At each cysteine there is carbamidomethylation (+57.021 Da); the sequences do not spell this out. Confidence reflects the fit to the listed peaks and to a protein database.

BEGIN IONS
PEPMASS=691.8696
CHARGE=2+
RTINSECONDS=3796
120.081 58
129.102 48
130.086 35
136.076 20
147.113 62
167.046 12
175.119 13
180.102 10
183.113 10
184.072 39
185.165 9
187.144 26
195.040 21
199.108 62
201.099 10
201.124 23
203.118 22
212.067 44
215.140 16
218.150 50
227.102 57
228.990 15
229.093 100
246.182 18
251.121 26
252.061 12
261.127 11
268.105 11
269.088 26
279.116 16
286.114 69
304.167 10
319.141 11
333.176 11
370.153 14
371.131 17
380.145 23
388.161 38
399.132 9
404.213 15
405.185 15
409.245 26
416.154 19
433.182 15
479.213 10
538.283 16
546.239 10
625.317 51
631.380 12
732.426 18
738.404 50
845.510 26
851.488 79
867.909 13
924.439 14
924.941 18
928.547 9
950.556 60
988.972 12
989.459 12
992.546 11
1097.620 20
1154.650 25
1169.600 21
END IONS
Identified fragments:
y1: 147.113
y2: 246.182
y3: 409.245
y4: 538.283
y5: 625.317
y6: 738.404
y7: 851.488
y8: 950.556
y9: 1097.620
y10: 1154.650
b2: 229.093
b3: 286.114
b4: 433.182
y1-H2O: 129.102
y1-NH3: 130.086
b2-NH3: 212.067
b3-H2O: 268.105
b3-NH3: 269.088
b4-NH3: 416.154
a2: 201.099
a4: 405.185
LS-H2O internal: 183.113
LS internal: 201.124
GFV internal: 304.167
NGF internal: 319.141
SEY internal: 380.145
SEYV internal: 479.213
imm F: 120.081
imm Y: 136.076
Match: NNGFVLLSEYVK, probability 99%
PTMs: none
Molecular formula: C64H99N15O19
Measured neutral mass: 1381.725 Da

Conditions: Digested with trypsin. Instrument = Orbitrap Exploris 480; fragmentation = HCD.